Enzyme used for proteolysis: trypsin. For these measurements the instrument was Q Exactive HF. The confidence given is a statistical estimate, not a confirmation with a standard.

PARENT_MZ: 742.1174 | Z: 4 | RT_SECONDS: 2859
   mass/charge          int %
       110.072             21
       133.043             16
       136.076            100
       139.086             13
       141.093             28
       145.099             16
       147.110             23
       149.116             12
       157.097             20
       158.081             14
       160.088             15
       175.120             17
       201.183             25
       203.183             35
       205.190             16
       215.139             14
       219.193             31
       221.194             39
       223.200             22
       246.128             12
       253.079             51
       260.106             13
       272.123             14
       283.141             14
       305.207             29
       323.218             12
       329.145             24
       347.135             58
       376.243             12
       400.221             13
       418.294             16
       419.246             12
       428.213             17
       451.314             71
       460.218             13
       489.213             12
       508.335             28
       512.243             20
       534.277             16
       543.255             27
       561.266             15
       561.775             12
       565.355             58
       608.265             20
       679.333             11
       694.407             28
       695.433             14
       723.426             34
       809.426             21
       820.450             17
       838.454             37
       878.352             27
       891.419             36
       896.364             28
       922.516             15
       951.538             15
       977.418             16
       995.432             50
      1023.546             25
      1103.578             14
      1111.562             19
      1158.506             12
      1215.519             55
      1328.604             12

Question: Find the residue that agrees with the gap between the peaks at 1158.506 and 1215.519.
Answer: The distance between the peaks is 57.013, which fits the residue mass of glycine (G), 57.021.

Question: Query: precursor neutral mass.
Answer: A neutral mass of 2964.440 Da follows from (m/z − 1.00728) × 4.

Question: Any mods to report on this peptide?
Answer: Yes, as follows: an iTRAQ 8-plex tag on the N-terminus, carbamidomethylation on C3, carbamidomethylation on C16 and an iTRAQ 8-plex tag on K23.

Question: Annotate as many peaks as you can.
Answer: y1 at 451.314; y2 at 508.335; y3 at 565.355; y5 at 723.426; y6 at 838.454; y7 at 951.538; y8 at 1111.562; b1 at 419.246; b2 at 534.277; b5 at 896.364; b6 at 995.432; b7 at 1158.506; b8 at 1215.519; b9 at 1328.604; y6-H2O at 820.450; b5-H2O at 878.352; b6-H2O at 977.418; int. VGD at 272.123; int. VGDG at 329.145; C(cam) immonium at 133.043; Y immonium at 136.076

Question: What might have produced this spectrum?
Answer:
1) [iTRAQ8plex]-NDC[Carbamidomethyl]DSVYGIVGDGVVC[Carbamidomethyl]IDGTGGK[iTRAQ8plex] - 99%

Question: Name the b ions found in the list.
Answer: b1, b2, b5, b6, b7, b8 and b9.

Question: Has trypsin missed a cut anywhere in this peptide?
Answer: No missed sites.

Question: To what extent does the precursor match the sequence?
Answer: Theoretical m/z 742.1177; mass error -0.5 ppm.

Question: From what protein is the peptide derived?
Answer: chymotrypsin (chymotrypsin A, O18487), residues 194 to 216.